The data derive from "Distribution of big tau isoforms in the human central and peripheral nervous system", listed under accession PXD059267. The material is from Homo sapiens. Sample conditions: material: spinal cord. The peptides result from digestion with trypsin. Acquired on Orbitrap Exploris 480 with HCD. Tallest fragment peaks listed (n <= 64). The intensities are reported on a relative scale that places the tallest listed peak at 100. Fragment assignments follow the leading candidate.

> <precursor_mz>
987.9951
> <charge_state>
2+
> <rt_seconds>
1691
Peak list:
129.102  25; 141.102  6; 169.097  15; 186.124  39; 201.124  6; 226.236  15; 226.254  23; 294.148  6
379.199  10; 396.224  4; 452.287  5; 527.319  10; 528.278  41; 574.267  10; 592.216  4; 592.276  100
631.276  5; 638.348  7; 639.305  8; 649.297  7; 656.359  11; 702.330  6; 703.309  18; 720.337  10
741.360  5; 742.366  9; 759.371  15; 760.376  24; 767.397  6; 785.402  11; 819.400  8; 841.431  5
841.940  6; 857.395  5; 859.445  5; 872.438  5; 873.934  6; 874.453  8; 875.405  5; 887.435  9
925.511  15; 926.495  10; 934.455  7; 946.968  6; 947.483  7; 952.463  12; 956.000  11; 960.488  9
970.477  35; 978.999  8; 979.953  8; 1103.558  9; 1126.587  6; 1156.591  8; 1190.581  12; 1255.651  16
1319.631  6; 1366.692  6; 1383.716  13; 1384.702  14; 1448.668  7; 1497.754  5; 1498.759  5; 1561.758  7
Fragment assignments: 294.148: y2, 592.276: y6, 720.337: y7, 819.400: y8, 1103.558: y12, 1190.581: y13, 1319.631: y14, 1448.668: y15, 1561.758: y16, 873.934: y17^2+, 527.319: b4, 656.359: b5, 785.402: b6, 872.438: b7, 1156.591: b11, 1255.651: b12, 1383.716: b13, 841.431: b17^2+, 129.102: y1-H2O, 528.278: y6-CH4SO, 574.267: y6-H2O, 702.330: y7-H2O, 703.309: y7-NH3, 925.511: y10-CH4SO, 1126.587: y13-CH4SO, 1497.754: y16-CH4SO, 841.940: y17-CH4SO^2+, 396.224: b3-H2O, 638.348: b5-H2O, 767.397: b6-H2O, 1366.692: b13-NH3, 201.124: a2, 956.000: prec-CH4SO^2+, 978.999: prec-H2O^2+, 1498.759: y16-CH4SO iso1
First choice: EVK[Carbamidomethyl]LEESGGGLVQPGGSM[Oxidation]K
Estimated confidence: 65%
Other contenders: E[Carbamidomethyl]VKLEESGGGLVQPGGSM[Oxidation]K (5%)
Too few site-determining ions to place the modification firmly.
Observed mass: 1973.976 Da